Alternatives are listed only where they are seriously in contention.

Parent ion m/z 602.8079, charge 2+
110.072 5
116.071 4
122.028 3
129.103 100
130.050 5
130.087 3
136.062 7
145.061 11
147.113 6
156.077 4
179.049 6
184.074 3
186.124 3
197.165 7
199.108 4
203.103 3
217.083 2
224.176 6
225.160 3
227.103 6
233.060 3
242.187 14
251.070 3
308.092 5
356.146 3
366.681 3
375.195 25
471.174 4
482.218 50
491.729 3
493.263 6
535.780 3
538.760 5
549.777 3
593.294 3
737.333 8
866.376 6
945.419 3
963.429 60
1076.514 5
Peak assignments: 147.113 y1, 493.263 y5, 737.333 y7, 866.376 y8, 963.429 y9, 482.218 y9++, 1076.514 y10, 538.760 y10++, 242.187 b2, 129.103 y1-H2O, 130.087 y1-NH3, 945.419 y9-H2O, 224.176 b2-H2O, 225.160 b2-NH3, 199.108 PE-CO internal, 227.103 PE internal, 356.146 PEE internal, 471.174 PEED internal
Peptide candidates:
  KLPEEDSSTAK - 0.99
Elemental formula: C50H85N13O21
Mass error: +2.4 ppm
Source protein: Molybdenum cofactor biosynthesis protein 1 (Mocs1, Q5RKZ7)
Protein positions: 280-290
Organism: Mus musculus
Precursor neutral mass: 1203.601 Da
Order taken from the database: E5-D6, S7-A10

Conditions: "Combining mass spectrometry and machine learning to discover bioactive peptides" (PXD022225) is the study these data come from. Sample from Mus musculus. A protease was not used on the sample before the peptides were measured. Tandem mass spectra were obtained by HCD.